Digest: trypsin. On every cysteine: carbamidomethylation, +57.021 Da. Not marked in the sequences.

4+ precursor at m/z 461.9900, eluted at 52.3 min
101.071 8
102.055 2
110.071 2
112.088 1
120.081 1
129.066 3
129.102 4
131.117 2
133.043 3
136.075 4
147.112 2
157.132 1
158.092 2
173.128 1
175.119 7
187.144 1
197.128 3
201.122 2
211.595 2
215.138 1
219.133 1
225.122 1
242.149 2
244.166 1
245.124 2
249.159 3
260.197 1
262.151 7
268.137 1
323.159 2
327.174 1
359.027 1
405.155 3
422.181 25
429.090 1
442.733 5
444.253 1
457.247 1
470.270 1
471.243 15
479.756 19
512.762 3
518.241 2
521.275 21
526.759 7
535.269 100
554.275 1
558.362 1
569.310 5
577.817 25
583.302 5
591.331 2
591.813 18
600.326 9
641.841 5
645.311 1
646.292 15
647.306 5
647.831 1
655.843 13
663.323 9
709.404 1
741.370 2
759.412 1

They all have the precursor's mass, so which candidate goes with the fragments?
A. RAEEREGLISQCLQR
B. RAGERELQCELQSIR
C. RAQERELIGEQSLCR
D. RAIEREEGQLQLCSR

Selected: D, RAIEREEGQLQLCSR. Count the b and y ions that match: 2 for A, 1 for B, 6 for C and 12 for D.

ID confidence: 99%
Marked peaks:
535.269,y4
422.181,y3
591.813,b10^2
646.292,y5-NH3
471.243,b8^2
655.843,b11^2
663.323,y5
101.071,Imm-Q
526.759,b9-NH3^2
175.119,y1
262.151,y2
442.733,b7^2
583.302,b10-NH3^2
405.155,y3-NH3
133.043,Imm-C(cam)
242.149,internal-QL
518.241,y4-NH3
323.159,y5-H2O^2
102.055,Imm-E
245.124,y2-NH3
158.092,y1-NH3
211.595,y3^2
645.311,y5-H2O
268.137,y4^2
112.088,Imm-R-NH3
470.270,b4